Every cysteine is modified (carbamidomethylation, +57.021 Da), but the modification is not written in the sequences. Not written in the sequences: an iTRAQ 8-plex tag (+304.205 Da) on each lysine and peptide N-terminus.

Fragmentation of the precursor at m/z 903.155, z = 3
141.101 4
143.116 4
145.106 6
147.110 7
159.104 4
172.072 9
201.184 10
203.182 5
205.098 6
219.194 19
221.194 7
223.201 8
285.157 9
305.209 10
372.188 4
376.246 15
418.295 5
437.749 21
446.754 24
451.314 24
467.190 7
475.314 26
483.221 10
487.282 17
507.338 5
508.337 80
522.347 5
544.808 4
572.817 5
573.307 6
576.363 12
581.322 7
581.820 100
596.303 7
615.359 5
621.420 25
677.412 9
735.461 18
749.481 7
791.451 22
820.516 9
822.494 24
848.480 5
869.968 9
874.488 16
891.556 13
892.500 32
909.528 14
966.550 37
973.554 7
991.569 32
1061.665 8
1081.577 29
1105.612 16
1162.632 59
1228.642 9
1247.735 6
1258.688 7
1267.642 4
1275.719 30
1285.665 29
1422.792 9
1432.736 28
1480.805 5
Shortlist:
- AVTTNTVNGIFGFDGSSNIGK - almost certain, 99%
Molecular formula: C105[13C]14H191N31[15N]2O38 | Calculated mass: 2706.4438 Da | Backbone bonds with an ion: 20 of 20 | Protein match: Tryptophan--tRNA ligase, cytoplasmic (PTTT1_LOCUS34907, A0A8J9TH53) | Position in protein: 180-200 | Residues the ladder does not order: none
Peak annotations: 508.337 y2 | 1162.632 b9 | 966.550 y7 | 892.500 b6 | 991.569 b7 | 1275.719 b10 | 1285.665 y10 | 1081.577 y8 | 1432.736 y11 | 475.314 b2 | 621.420 y3 | 822.494 y5 | 446.754 y6-NH3++ | 451.314 y1 | 791.451 b5 | 735.461 y4 | 874.488 b6-H2O | 1105.612 b8 | 376.246 b1 | 909.528 y6 | 576.363 b3 | 305.209 tag ion | 1228.642 y9 | 1422.792 b11 | 172.072 NG internal | 285.157 NGI internal | 677.412 b4 | 467.190 FGFD internal | 1258.688 b10-NH3 | 973.554 b7-H2O | 205.098 FG internal | 372.188 TVNG internal | 1267.642 y10-H2O

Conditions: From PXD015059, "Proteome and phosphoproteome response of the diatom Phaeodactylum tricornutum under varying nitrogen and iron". The sample was prepared from Phaeodactylum tricornutum. Recorded for this sample: material: cells. Protease for the digest: trypsin. Mass spectrometer: LTQ Orbitrap Velos.